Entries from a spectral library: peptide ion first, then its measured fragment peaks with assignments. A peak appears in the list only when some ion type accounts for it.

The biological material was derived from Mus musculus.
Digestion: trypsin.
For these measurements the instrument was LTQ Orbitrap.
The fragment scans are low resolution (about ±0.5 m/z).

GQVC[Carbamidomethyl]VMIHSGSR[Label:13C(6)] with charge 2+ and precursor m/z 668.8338
(325.3 m/z, 9) "y3"
(412.3 m/z, 40) "y4"
(526.6 m/z, 43) "y9^2"
(531.3 m/z, 8) "y5-H2O"
(544.3 m/z, 8) "b5"
(549.3 m/z, 90) "y5"
(550.2 m/z, 14) "y5 isotope"
(576.5 m/z, 81) "y10^2"
(631.4 m/z, 8) "y11-H2O^2"
(644.5 m/z, 14) "y6-H2O"
(659.8 m/z, 64) "precursor-H2O^2"
(662.4 m/z, 37) "y6"
(771.3 m/z, 15) "b7-NH3"
(788.3 m/z, 19) "b7"
(793.4 m/z, 100) "y7"
(794.5 m/z, 25) "y7 isotope"
(892.5 m/z, 46) "y8"
(893.5 m/z, 13) "y8 isotope"
(925.3 m/z, 29) "b8"
(926.4 m/z, 9) "b8 isotope"
(1012.4 m/z, 19) "b9"
(1052.5 m/z, 65) "y9"
(1053.5 m/z, 15) "y9 isotope"
How sure: secure, 99%